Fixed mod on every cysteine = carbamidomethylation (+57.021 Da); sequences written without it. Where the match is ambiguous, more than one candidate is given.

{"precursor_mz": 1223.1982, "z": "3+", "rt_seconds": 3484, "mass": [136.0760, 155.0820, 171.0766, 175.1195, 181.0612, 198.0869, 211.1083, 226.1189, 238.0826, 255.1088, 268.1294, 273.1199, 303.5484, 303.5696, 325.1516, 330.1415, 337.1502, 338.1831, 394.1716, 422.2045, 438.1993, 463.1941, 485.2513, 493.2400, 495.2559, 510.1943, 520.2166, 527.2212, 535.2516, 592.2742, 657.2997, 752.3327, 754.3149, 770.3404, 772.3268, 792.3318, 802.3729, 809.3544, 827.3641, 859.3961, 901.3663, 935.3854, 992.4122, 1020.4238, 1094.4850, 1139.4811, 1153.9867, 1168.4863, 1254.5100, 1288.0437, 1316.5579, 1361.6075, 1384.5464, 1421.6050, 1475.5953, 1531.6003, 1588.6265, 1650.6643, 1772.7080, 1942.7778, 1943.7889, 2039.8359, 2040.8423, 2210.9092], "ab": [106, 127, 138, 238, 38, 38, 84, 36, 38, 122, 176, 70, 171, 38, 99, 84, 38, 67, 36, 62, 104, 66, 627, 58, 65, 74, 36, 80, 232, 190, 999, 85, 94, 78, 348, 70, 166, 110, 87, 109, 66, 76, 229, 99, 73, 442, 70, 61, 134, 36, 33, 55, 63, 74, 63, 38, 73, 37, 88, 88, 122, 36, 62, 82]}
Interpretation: GSQGSQGPAGP(+15.99)PGPP(+15.99)GPP(+15.99)GPP(+15.99)GPSGGGYDFGYDGDFYR (prob. 35%); alternatively GSQGSQGPAGPP(+15.99)GP(+15.99)PGPP(+15.99)GPP(+15.99)GPSGGGYDFGYDGDFYR (prob. 35%); alternatively something else (prob. 30%)
Labelled peaks for the leading candidate: y1 +R at 175.12; y2 +Y at 338.18; y3 +F at 485.25; y5 +GD at 657.30; y6 +D at 772.33; y7 +Y at 935.39; y8 +G at 992.41; y9 +F at 1139.48; y10 +D at 1254.51; y13 +GGY at 1531.60; y14 +G at 1588.63; y16 +PS at 1772.71; y18 +P(+15.99)G at 1942.78; y19 +P at 2039.84; y19++ at 1020.42; y22++ +PP(+15.99)G at 1153.99; b3 +GSQ at 273.12; b4 +G at 330.14; b9 at 770.34; b10 +G at 827.36; b13 +P(+15.99)PG at 1094.49; b16 +PP(+15.99)G at 1361.61; y6-H2O at 754.31; b3-H2O at 255.11; b6-H2O at 527.22; b9-H2O at 752.33; b10-H2O at 809.35; internal-GP at 155.08; internal-GP(+15.99) at 171.08; internal-P(+15.99)P at 211.11; internal-GPA at 226.12; internal-GP(+15.99)P at 268.13; internal-GP(+15.99)PG at 325.15; internal-PGPP(+15.99)G at 422.20; internal-P(+15.99)GPP(+15.99)G at 438.20; internal-PAGP(+15.99)PG at 493.24; internal-P(+15.99)PGPP(+15.99)G at 535.25; Imm-Y at 136.08; y18 M+1 at 1943.79; y19 M+1 at 2040.84

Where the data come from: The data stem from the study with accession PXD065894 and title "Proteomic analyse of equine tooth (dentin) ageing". The sample material stems from Equus caballus. Conditions of this sample: material: dentin. Proteolysis was carried out with trypsin. Instrument = Q Exactive HF.